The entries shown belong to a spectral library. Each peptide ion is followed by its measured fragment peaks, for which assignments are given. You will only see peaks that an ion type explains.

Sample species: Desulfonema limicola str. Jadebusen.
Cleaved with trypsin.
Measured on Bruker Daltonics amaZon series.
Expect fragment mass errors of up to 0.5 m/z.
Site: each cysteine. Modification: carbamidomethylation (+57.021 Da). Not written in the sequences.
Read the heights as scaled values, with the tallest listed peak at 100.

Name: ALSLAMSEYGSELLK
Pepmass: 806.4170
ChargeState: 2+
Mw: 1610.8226
peakList:
  646.53: 100  # y6
  1025.65: 71  # y9
  589.51: 61  # y5
  587.55: 32  # b6
  948.54: 32  # b9-H2O
  1023.57: 27  # b10
  1239.66: 27  # b12
  1465.89: 26  # b14
  674.50: 25  # b7
  1352.84: 25  # b13
  373.30: 24  # y3
  966.62: 23  # b9
  502.43: 21  # y4
  785.50: 20  # b8-H2O
  1227.82: 19  # y11
  569.40: 19  # b6-H2O
  456.43: 16  # b5
  771.22: 15  # y14++
  1110.78: 13  # b11
Assignment confidence: 99%